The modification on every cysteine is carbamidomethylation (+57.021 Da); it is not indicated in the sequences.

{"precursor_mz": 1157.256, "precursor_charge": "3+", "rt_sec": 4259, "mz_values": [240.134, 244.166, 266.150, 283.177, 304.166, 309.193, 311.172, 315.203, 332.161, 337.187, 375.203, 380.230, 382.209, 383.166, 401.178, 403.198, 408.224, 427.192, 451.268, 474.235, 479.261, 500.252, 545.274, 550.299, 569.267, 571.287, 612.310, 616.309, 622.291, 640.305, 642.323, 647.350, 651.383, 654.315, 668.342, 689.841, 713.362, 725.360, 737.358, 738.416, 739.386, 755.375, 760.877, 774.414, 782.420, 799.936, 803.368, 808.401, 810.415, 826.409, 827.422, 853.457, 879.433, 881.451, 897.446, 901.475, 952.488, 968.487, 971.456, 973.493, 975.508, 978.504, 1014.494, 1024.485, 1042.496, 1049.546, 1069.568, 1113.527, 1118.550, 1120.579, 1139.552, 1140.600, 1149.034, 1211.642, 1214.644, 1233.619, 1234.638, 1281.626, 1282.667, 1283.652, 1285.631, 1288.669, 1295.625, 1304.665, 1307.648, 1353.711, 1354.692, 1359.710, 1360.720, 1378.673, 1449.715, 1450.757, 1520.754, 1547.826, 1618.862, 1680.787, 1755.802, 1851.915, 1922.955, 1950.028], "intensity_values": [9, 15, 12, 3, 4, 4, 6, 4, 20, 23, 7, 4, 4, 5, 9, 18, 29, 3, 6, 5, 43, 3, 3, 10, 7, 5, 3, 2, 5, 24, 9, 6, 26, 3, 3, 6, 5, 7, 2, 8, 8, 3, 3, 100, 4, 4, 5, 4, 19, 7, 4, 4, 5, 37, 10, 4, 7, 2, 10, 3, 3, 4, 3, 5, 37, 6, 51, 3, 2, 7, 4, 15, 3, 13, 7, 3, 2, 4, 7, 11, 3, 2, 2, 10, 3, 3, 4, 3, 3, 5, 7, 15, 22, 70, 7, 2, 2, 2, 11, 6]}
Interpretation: ASGGGAPAAPAYAPPAAAAPAYAPPAAAAPAYSPPAAAPK
Match probability: 0.99
Not ruled out: none found
Modifications: none | Molecular formula: C160H237N41O46 | Calculated mass: 3468.7466 Da | Backbone bonds with an ion: 25 of 39 | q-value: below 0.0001 | Protein: Uncharacterized protein (Esi_0048_0111, D7G2R0) | Measured neutral mass: 3468.746 Da
Marked peaks: {"774.414": "y17(2+)", "1547.826": "y17", "1069.568": "y11", "479.261": "internal PPAAAA", "1042.496": "b13", "408.224": "internal PAAPA", "651.383": "y7", "640.305": "b9", "337.187": "internal PAAP", "1520.754": "b19", "332.161": "internal PAY", "403.198": "internal APAY", "1140.600": "y12", "1450.757": "y16", "244.166": "y2", "1211.642": "y13", "266.150": "internal APP", "1922.955": "b23", "971.456": "b12", "401.178": "b6", "240.134": "internal APA", "738.416": "y8", "1618.862": "y18", "1214.644": "y27(2+)", "569.267": "b8", "1282.667": "y14", "1449.715": "b18", "311.172": "internal APAA", "1950.028": "y21", "622.291": "b9-H2O", "383.166": "b6-H2O", "1024.485": "b13-H2O", "571.287": "internal PAAPAY", "1378.673": "b17", "1139.552": "b14", "315.203": "y3", "382.209": "internal PAAAA", "808.401": "b11", "901.475": "y9", "1307.648": "b16", "1353.711": "y15", "500.252": "internal PAYAP", "975.508": "y21(2+)", "612.310": "a9", "1014.494": "a13", "1851.915": "b22", "737.358": "b10"}

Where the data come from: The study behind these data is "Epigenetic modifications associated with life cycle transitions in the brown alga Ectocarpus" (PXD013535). The origin of the sample is Ectocarpus siliculosus. Recorded for this sample: strain: Ec32; material: histones from isolated nuclei; extract: acid-extracted histones, SDS-PAGE gel band, protease digest. Proteins were cut into peptides with trypsin. Spectra from Q Exactive HF-X, fragmentation method HCD.